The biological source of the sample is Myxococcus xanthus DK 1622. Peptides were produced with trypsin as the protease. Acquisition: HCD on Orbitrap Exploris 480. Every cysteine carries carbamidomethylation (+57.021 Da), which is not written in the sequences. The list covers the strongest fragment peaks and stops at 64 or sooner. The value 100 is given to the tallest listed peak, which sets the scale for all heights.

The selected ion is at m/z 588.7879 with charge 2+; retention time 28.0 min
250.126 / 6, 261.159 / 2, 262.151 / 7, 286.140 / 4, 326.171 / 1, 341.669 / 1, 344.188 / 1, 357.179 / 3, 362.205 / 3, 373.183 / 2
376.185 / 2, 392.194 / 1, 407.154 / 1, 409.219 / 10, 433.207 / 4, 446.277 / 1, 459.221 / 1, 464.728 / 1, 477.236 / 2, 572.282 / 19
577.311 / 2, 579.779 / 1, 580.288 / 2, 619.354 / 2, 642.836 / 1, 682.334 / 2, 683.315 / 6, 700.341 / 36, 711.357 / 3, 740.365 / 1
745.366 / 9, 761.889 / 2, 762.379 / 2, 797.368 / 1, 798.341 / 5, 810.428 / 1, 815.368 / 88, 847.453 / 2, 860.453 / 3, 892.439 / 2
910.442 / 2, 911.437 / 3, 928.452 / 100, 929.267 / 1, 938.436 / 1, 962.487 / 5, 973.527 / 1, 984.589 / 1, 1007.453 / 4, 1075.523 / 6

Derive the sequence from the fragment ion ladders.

Since the precursor at m/z 588.7879 has charge 2+, its neutral mass is 1175.561 Da.

y fragments, read from the C-terminus, starting with one water and one proton (19.018):
y2 262.151: +243.133 = a gap (could be D + K, or R + S, in either order)
y3 409.219: +147.068 = F
y4 572.282: +163.063 = Y
y5 700.341: +128.059 = Q
y6 815.368: +115.027 = D
y7 928.452: +113.084 = L/I
y8 1075.523: +147.071 = F
Subtract the last y ion from the whole peptide (MH+): 101.05 = T

The b series goes from the N-terminus, and its starting value is a proton (1.007):
b ion 362.205: +361.198 = a stretch that the mass alone does not identify
b ion 477.236: +115.031 = D

The steps fix TFLDQYF[243.133], where a mass stands for residues that they leave open. Any L could be I.

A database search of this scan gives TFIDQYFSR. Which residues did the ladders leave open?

- SR: calculated 243.133, observed 243.133
Total: 1175.561 Da calculated, 1175.561 Da from the precursor.

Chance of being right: 99%
Annotated peaks: 262.151 -> y2; 409.219 -> y3; 572.282 -> y4; 700.341 -> y5; 815.368 -> y6; 928.452 -> y7; 464.728 -> y7^2; 1075.523 -> y8; 362.205 -> b3; 477.236 -> b4; 392.194 -> y3-17; 682.334 -> y5-18; 683.315 -> y5-17; 341.669 -> y5-18^2; 798.341 -> y6-17; 910.442 -> y7-18; 459.221 -> b4-18; 579.779 -> precursor-18^2; 261.159 -> internal FI; 357.179 -> internal IDQ; 376.185 -> internal FID; 407.154 -> internal DQY
Probably mixed in: GIDFPALCER, charge 2, m/z 589.29; its peaks: 286.140 -> b3; 433.207 -> b4; 745.366 -> y6; 892.439 -> y7